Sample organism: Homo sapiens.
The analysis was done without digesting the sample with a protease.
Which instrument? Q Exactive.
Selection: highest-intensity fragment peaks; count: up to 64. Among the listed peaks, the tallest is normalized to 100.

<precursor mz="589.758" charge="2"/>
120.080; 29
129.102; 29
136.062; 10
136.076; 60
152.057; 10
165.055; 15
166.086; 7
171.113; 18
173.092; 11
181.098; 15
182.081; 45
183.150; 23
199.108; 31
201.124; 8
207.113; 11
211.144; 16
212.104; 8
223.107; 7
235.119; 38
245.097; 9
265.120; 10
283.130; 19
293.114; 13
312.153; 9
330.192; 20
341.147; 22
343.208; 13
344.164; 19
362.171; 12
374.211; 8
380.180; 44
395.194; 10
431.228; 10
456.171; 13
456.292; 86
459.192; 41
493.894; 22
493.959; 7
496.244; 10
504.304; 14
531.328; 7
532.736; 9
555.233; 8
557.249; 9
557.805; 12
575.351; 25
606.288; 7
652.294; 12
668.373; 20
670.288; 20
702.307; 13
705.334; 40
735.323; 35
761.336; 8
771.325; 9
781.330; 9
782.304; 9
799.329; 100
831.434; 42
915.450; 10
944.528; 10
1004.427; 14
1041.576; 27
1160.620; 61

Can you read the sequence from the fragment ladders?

Precursor record: m/z 589.758 | charge 2+ | neutral mass 1177.501 Da.

In the y series, reading runs from the C-terminus and begins at water plus a proton (19.018):
y1 182.081: +163.063 = Y
y2 283.130: +101.049 = T
y3 380.180: +97.050 = P
Step from the final y ion to the whole peptide (MH+): 798.33 = a gap of unknown composition

b ladder from the N-terminus, baseline proton = 1.007:
b2 245.097: +244.090 = perhaps M(+15.99) + P (order unknown)
b3 344.164: +99.067 = V
b4 459.192: +115.028 = D
b6 670.288: +211.096 = perhaps N + P (order unknown)
b7 799.329: +129.041 = E
What is left from the last b ion to MH+ less water: 361.17 = a gap of unknown composition

Sequence with mass gaps: {244.090}VD{211.096}EPTY.

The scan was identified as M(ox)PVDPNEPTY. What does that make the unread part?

M(ox)P weighs 244.088, for the gap of 244.090.
PN weighs 211.096, for the gap of 211.096.
Calculated mass 1177.496 Da; observed 1177.501 Da.

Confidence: 99%
Peak identities: 136.076 = imm(Y) | 181.098 = b2-CH4SO | 182.081 = y1 | 245.097 = b2 | 265.120 = y2-H2O | 283.130 = y2 | 312.153 = PVD internal | 341.147 = PNE internal | 344.164 = b3 | 362.171 = y3-H2O | 380.180 = y3 | 395.194 = b4-CH4SO | 456.171 = DPNE internal | 459.192 = b4 | 606.288 = b6-CH4SO | 652.294 = PVDPNE internal | 670.288 = b6 | 702.307 = y6-H2O | 782.304 = b7-NH3 | 799.329 = b7
Further peaks fit a co-eluting peptide: HPIYPDPARL, 2+, precursor 589.82. Ions: 235.119 = b2 | 456.292 = y4 | 668.373 = y6 | 831.434 = y7 | 944.528 = y8 | 1041.576 = y9